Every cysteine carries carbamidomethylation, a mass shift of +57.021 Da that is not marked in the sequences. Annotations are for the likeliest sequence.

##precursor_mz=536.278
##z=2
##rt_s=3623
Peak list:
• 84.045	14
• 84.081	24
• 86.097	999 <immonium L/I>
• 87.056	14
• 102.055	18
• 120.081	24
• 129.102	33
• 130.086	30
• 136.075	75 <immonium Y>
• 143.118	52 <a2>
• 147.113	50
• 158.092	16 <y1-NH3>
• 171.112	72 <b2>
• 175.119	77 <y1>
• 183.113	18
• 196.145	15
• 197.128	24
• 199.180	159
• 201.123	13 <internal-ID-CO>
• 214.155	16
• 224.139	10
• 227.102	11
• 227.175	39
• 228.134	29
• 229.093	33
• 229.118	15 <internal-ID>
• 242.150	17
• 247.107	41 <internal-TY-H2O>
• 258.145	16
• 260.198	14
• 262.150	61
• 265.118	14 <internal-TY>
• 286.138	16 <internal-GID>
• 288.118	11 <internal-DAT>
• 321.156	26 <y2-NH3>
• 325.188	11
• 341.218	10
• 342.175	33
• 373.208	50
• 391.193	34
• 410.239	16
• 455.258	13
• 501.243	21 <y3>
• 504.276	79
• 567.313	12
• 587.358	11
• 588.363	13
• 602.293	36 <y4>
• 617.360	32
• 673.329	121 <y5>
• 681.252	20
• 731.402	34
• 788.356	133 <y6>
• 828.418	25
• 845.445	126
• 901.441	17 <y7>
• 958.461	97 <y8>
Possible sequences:
1) IGIDATYYR (very high, 99%)
Modified residues: none | Theoretical neutral mass: 1070.5397 Da | Intensity explained: 61% | Backbone bonds with an ion: 7 of 8 | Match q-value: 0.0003 | Precursor neutral mass: 1070.541 Da | Residues whose order the peaks leave open: none

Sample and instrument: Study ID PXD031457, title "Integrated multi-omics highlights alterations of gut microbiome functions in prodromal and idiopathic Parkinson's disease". The peptides come from proteins digested with trypsin. Tandem mass spectra were obtained on Q Exactive HF.